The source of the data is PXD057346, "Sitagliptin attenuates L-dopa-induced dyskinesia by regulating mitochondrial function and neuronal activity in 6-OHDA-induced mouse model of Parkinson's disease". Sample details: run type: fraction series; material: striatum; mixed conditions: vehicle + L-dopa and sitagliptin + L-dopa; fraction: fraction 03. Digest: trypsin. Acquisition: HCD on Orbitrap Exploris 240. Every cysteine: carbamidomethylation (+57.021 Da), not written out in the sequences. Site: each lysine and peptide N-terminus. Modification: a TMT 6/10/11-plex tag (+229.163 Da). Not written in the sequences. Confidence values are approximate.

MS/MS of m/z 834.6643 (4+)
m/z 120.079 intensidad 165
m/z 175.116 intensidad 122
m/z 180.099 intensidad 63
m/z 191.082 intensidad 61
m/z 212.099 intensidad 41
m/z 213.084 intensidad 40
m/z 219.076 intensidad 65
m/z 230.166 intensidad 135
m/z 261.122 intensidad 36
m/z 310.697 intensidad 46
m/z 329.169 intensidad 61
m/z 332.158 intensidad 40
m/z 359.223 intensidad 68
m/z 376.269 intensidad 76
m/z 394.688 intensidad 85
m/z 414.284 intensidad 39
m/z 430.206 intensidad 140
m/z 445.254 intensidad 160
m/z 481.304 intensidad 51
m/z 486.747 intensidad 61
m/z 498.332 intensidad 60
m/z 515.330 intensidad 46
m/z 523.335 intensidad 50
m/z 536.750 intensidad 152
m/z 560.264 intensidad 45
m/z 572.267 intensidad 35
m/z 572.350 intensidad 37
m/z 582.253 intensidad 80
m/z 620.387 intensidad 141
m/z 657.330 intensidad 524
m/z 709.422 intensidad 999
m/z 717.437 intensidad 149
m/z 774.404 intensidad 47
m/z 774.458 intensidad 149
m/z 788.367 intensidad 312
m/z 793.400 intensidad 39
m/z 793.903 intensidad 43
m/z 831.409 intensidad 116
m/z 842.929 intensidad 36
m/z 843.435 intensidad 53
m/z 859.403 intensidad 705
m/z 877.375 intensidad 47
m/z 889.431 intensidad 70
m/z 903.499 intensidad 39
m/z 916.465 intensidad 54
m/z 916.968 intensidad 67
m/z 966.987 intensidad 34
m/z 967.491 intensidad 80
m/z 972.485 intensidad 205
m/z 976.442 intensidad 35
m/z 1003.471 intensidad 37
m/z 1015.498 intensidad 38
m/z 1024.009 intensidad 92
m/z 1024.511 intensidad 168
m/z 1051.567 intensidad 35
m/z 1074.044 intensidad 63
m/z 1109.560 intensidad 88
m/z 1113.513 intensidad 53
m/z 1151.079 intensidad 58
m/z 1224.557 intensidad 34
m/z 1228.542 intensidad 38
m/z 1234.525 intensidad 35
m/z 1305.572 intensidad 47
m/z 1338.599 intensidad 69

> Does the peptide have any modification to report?
Yes. Reportable: oxidation on M8.

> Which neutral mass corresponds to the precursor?
3334.628 Da. Working: subtract the proton mass 1.00728 from the m/z, then multiply by 4.

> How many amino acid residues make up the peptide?
It contains 25 residues.

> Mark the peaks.
- F immonium, 120.079
- y1, 175.116
- int(M(ox)A-CO), 191.082
- int(PN), 212.099
- int(PD), 213.084
- int(M(ox)A), 219.076
- whole tag, 230.166
- int(IM(ox)), 261.122
- int(AIM(ox)), 332.158
- b2, 445.254
- y4-NH3, 481.304
- y4, 498.332
- int(VKD), 572.350
- b4, 657.330
- y6, 709.422
- b5, 788.367
- y11++, 793.400
- y11++ 13C, 793.903
- a6, 831.409
- y12++, 842.929
- y12++ 13C, 843.435
- b6, 859.403
- y13++, 916.465
- y13++ 13C, 916.968
- y14++, 966.987
- b7, 972.485
- y15-NH3++, 1015.498
- y15++, 1024.009
- y15++ 13C, 1024.511
- y9, 1113.513
- y10, 1228.542

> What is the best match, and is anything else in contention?
SQPDMAIM(ox)AVNTFVKDCEDPNPLIR
Reliability: 0.99

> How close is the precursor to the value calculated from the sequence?
The m/z calculates to 834.6764, so the error is -14.5 ppm.

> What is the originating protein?
AP-1 complex subunit beta-1 (Ap1b1, O35643), residues 79 to 103.

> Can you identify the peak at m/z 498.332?
Ion: y4. m/z: 498.332. Corresponds to the last 4 residues (PLIR), charge 1+.